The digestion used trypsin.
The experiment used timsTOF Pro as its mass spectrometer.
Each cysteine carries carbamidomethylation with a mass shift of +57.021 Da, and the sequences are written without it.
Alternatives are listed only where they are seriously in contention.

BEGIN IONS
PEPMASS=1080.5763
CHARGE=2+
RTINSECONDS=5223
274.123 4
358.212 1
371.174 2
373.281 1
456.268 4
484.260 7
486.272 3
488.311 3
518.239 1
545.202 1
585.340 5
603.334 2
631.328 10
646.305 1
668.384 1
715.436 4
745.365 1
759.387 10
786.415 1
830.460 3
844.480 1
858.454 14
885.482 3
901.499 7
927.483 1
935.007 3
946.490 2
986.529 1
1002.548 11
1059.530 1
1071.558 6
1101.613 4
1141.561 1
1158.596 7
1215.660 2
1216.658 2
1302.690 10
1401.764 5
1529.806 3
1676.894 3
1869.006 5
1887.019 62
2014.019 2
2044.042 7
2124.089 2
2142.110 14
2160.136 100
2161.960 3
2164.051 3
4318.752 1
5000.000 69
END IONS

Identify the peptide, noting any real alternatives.
LCPIFQVSNVTGENLDLLK
Match confidence: 99%

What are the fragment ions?
p = 2160.136, y17 = 1887.019, b7 = 858.454, y9 = 1002.548, y12 = 1302.690, b6 = 759.387, b5 = 631.328, b10 = 1158.596, y8 = 901.499, b4 = 484.260, p-H2O(2+) = 1071.558, int(PIFQV) = 585.340, y17-H2O = 1869.006, y13 = 1401.764, y10 = 1101.613, b2 = 274.123, y6 = 715.436, int(PIFQ) = 486.272, y14 = 1529.806, y15 = 1676.894, y4 = 488.311, a7 = 830.460, y17-H2O(2+) = 935.007, a5 = 603.334, y11 isotope = 1216.658, b3 = 371.174, b18 = 2014.019, y11 = 1215.660, y7 = 844.480, y3 = 373.281, b10-NH3 = 1141.561, int(PIF) = 358.212, b8-H2O = 927.483, b9 = 1059.530

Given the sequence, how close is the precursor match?
theoretical_mz=1080.5721; error=+3.9 ppm.

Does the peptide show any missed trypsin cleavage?
The peptide contains none.

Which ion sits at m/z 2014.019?
Ion b18 is the peak at m/z 2014.019: the first 18 residues (LCPIFQVSNVTGENLDLL), charge 1+.